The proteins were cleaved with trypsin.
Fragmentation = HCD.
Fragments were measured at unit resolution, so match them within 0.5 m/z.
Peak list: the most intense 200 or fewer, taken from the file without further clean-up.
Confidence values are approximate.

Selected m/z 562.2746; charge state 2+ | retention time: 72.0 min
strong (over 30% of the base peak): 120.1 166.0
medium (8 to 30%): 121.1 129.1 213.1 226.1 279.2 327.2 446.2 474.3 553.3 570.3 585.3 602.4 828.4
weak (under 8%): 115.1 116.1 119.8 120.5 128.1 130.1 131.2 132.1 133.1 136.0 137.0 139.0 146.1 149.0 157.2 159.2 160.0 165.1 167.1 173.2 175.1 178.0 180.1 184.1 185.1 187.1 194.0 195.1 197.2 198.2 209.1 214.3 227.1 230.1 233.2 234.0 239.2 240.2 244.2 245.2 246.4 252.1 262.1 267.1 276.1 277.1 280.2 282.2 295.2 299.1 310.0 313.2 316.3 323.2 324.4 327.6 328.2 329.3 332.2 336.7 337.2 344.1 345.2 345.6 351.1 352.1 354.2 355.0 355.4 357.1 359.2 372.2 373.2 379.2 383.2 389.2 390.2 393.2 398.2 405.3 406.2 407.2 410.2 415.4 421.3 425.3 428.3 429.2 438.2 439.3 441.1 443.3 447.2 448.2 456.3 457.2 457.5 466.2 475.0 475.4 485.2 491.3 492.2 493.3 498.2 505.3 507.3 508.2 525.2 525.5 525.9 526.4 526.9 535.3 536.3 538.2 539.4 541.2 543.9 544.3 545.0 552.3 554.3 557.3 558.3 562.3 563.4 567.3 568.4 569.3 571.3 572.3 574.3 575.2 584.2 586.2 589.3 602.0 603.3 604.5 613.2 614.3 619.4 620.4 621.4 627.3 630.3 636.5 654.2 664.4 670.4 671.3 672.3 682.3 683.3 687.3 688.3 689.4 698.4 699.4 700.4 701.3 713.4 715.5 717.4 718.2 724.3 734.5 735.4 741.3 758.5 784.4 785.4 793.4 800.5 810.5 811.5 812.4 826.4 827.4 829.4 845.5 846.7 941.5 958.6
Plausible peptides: {"DKPDNFQLF": 0.99}
Mods: none | Formula: C52H74N12O16 | Mass error: +0.1 ppm | Matched intensity: 34% | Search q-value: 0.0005 | Peptide ends: one end was not made by the enzyme
Peak labels:
y1 +F: 166.0
y2 +L: 279.2
b2 +DK: 244.2
b4 +PD: 456.3
b5 +N: 570.3
b6 +F: 717.4
b7 +Q: 845.5
y3-H2O: 389.2
y3-NH3: 390.2
b2-H2O: 226.1
b4-H2O: 438.2
b6-NH3: 700.4
b7-NH3: 828.4
b8-NH3: 941.5
immonium F: 120.1
b4-H2O 13C: 439.3
b5 13C: 571.3
b6-NH3 13C: 701.3
b6 13C: 718.2
b7-NH3 13C: 829.4
b7 13C: 846.7